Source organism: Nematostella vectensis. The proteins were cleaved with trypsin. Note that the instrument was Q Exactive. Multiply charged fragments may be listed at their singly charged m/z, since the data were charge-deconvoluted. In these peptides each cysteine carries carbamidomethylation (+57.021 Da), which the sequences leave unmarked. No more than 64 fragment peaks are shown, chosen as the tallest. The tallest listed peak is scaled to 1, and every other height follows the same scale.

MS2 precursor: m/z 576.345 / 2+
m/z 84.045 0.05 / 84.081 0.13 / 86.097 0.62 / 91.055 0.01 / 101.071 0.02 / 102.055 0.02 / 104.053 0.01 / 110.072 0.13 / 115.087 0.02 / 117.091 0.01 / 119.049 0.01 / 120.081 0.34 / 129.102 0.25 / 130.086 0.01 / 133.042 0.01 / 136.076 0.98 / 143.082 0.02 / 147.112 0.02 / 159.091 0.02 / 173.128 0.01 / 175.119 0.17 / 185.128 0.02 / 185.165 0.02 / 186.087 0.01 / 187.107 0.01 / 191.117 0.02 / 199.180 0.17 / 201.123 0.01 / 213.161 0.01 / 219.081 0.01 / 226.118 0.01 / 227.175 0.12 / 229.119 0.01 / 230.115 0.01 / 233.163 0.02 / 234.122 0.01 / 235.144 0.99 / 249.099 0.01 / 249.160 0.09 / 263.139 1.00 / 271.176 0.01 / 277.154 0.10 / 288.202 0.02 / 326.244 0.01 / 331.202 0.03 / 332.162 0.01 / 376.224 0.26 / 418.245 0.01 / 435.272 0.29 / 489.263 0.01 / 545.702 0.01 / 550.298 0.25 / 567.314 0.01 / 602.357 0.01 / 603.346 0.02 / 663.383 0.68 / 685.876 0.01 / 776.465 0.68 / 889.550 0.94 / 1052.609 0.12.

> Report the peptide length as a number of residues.
The peptide has 9 residues.

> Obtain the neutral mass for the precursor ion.
Subtract 1.00728 from the m/z and multiply the result by 2: 1150.675 Da.

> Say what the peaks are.
263.14  b2
235.14  a2
136.08  imm Y
889.55  y7
663.38  y5
776.47  y6
86.10  imm L/I
120.08  imm F
435.27  y3
376.22  b3
550.30  y4
175.12  y1
199.18  int LI-CO
1052.61  y8
227.18  int LI
277.15  int YL
249.16  int YL-CO
288.20  y2
201.12  int LD-CO
418.25  y3-NH3
271.18  y2-NH3
229.12  int LD

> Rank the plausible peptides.
  VYLILDFLR | confident

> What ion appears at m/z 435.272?
What appears at m/z 435.272 is y3, namely the last 3 residues (FLR), charge 1+.

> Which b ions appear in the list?
b2 and b3.

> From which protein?
non-specific serine/threonine protein kinase (NEMVEDRAFT_v1g135493, A7SWM6), residues 84 to 92.